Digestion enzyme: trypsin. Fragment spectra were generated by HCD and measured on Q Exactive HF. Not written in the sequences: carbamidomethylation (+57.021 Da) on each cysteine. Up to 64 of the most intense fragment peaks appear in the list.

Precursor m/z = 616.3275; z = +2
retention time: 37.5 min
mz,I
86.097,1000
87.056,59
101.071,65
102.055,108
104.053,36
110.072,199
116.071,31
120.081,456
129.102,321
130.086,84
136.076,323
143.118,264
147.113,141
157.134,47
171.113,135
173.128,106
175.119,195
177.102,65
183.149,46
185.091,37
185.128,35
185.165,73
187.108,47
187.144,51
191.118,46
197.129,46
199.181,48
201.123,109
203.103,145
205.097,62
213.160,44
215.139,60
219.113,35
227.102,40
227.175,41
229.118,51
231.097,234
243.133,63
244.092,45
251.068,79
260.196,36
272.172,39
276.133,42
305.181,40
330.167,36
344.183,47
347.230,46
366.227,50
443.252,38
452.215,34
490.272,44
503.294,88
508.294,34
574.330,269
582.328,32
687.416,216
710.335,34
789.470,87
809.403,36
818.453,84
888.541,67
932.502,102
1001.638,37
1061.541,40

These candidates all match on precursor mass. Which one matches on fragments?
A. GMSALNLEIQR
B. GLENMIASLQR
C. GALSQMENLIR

Best fit: B

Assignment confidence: 0.99
Interpreted peaks: 86.097 (imm(L/I)) | 574.330 (y5) | 143.118 (a2) | 687.416 (y6) | 175.119 (y1) | 171.113 (b2) | 102.055 (imm(E)) | 932.502 (y8) | 503.294 (y4) | 818.453 (y7) | 101.071 (imm(Q)) | 87.056 (imm(N)) | 1061.541 (y9) | 104.053 (imm(M))
Likely also present: TEIVTDLILSK (2+), giving 147.113 (y1) | 231.097 (b2) | 344.183 (b3) | 347.230 (y3) | 443.252 (b4) | 789.470 (y7) | 888.541 (y8)